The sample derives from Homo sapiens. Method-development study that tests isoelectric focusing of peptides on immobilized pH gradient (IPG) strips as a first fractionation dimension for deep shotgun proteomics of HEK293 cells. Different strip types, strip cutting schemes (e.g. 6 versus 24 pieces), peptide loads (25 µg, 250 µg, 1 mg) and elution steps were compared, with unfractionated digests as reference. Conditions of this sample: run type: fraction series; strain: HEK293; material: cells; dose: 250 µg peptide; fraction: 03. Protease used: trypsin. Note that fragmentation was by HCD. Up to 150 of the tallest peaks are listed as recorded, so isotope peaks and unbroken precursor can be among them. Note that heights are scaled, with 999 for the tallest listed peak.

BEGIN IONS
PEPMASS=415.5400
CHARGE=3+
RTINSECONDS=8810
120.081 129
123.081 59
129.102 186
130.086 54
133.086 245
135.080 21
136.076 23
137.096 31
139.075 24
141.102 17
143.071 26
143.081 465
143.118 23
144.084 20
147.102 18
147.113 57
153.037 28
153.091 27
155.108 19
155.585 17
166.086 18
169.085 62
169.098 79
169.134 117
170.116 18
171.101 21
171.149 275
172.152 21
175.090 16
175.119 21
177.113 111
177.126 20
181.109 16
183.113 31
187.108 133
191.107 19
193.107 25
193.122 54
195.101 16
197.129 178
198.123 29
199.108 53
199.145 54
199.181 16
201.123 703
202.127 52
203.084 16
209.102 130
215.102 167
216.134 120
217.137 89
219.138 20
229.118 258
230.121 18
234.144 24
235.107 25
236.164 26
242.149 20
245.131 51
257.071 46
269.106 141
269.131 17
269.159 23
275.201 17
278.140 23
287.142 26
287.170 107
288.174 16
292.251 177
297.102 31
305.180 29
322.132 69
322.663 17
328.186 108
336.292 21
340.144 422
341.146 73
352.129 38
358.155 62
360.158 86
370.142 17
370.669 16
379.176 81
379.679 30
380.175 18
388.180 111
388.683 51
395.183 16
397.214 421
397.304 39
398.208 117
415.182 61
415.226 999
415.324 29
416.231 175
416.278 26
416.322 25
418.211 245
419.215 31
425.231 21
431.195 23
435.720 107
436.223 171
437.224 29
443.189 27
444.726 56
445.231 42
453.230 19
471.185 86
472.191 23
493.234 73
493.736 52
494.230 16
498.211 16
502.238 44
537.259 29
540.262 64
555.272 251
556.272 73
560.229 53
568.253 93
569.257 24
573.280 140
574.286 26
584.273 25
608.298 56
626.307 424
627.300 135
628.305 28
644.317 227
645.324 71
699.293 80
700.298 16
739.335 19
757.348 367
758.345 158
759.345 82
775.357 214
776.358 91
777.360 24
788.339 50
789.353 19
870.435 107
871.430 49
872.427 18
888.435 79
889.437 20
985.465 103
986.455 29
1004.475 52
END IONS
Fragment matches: 147.113 -> y1; 234.144 -> y2; 305.180 -> y3; 436.223 -> y4; 573.280 -> y5; 287.142 -> y5++; 644.317 -> y6; 322.663 -> y6++; 775.357 -> y7; 388.180 -> y7++; 888.435 -> y8; 444.726 -> y8++; 502.238 -> y9++; 143.081 -> b1; 242.149 -> b2; 129.102 -> y1-H2O; 130.086 -> y1-NH3; 216.134 -> y2-H2O; 287.170 -> y3-H2O; 418.211 -> y4-H2O; 555.272 -> y5-H2O; 278.140 -> y5-H2O++; 626.307 -> y6-H2O; 627.300 -> y6-NH3; 757.348 -> y7-H2O; 379.176 -> y7-H2O++; 870.435 -> y8-H2O; 435.720 -> y8-H2O++; 985.465 -> y9-H2O; 986.455 -> y9-NH3; 493.234 -> y9-H2O++; 328.186 -> internal VDL; 340.144 -> internal MAH; 360.158 -> internal DLM; 431.195 -> internal DLMA; 453.230 -> internal LMAH; 471.185 -> internal MAHM; 144.084 -> b1 isotope; 288.174 -> y3-H2O isotope; 341.146 -> internal MAH isotope; 379.679 -> y7-H2O++ isotope; 388.683 -> y7++ isotope; 419.215 -> y4-H2O isotope; 437.224 -> y4 isotope; 445.231 -> y8++ isotope; 472.191 -> internal MAHM isotope; 493.736 -> y9-H2O++ isotope; 556.272 -> y5-H2O isotope; 574.286 -> y5 isotope; 628.305 -> y6-NH3 isotope; 645.324 -> y6 isotope; 758.345 -> y7-H2O isotope; 759.345 -> y7-H2O 2nd isotope; 776.358 -> y7 isotope; 777.360 -> y7 2nd isotope; 889.437 -> y8 isotope
Assignment: [+43.0058]-VVDLMAHMASK, probability 0.99
Theoretical neutral mass: 1243.6053 Da
Matched intensity: 45%
Source protein: Glyceraldehyde-3-phosphate dehydrogenase (GAPDH, P04406)
Position in protein: 324-334
Observed mass: 1243.598 Da